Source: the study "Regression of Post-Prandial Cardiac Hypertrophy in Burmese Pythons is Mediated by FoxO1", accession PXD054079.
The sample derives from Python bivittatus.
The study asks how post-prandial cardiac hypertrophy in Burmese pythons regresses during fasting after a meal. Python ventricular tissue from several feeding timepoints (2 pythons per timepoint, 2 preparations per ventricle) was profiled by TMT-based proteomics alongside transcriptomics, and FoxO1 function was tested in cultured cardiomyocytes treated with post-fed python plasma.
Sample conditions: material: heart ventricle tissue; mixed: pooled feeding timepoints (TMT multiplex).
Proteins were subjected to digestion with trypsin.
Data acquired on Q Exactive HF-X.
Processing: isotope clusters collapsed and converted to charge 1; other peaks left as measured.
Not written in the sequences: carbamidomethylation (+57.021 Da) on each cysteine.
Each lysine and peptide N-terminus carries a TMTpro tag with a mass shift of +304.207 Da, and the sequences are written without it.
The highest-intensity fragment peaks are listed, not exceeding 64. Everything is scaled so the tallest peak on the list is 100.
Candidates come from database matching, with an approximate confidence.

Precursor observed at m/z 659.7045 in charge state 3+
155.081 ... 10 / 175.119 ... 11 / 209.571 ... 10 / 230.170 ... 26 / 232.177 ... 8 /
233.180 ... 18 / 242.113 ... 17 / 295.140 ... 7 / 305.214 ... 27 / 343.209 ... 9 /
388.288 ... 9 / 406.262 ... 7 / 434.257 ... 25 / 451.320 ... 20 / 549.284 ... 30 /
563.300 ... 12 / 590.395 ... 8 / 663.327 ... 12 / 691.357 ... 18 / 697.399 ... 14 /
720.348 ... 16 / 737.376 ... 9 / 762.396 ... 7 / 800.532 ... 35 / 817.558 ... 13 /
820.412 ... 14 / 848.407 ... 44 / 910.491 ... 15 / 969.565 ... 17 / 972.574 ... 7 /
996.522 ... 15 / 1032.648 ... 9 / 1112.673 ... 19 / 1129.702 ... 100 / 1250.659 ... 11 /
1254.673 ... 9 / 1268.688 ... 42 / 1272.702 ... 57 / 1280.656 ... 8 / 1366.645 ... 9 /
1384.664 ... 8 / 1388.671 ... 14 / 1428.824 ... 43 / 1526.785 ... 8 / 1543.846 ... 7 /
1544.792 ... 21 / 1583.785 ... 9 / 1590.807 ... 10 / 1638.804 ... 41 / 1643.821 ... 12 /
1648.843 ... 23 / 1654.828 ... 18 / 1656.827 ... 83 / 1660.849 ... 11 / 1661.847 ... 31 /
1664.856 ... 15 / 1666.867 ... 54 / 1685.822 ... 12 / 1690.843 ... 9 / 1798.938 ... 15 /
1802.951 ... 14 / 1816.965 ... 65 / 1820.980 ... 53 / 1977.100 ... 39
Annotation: 1129.702 [y8], 848.407 [b6], 1428.824 [y12], 1977.100 [p], 800.532 [y4-NH3], 549.284 [b2], 305.214 [whole tag], 434.257 [b1], 451.320 [y1], 1112.673 [y8-NH3], 242.113 [internal PGS], 720.348 [b5], 820.412 [a6], 817.558 [y4], 663.327 [b4], 1032.648 [y7], 1526.785 [b13], 590.395 [y2-NH3], 406.262 [a1], 1543.846 [y13]
Possible peptides:
1. EDGGGQPGSAPLRK (0.99)
Calculated monoisotopic mass: 1976.0936 Da; Precursor mass error: -1.0 ppm; Explained intensity: 36%; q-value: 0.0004; From protein: Plasminogen activator inhibitor 1 RNA-binding protein isoform X1 (SERBP1, A0A9F5MV49); Location: 118-131; Precursor neutral mass: 1976.092 Da; Residues the ladder does not order: G8-A10, P11-R13